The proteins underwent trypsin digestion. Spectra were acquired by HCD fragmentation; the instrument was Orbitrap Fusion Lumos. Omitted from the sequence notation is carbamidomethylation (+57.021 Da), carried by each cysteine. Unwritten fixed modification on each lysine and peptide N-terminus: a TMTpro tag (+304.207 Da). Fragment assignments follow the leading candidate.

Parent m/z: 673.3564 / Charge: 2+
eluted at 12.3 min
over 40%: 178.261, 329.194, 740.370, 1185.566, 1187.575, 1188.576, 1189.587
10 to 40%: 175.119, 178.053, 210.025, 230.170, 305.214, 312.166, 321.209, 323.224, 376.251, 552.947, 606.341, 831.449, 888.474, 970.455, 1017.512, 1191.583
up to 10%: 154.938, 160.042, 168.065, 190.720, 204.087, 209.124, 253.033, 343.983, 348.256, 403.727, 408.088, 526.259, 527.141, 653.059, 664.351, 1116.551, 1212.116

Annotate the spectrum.
740.370 y7
329.194 y3
606.341 b3
175.119 y1
305.214 intact tag
1017.512 b7
376.251 b1
970.455 y9
312.166 y3-NH3
888.474 b6
831.449 b5
348.256 a1
664.351 precursor-H2O++

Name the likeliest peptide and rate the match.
{"ATEPQGEPGR": "almost certain"}

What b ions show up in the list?
b1, b3, b5, b6 and b7.

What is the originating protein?
Rab11 family-interacting protein 5 (Rab11fip5, Q6ZQ33), residues 714 to 723.

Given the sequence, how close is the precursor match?
Calculated m/z 673.3552 implies an error of +1.8 ppm.

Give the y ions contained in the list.
y1, y3, y7 and y9.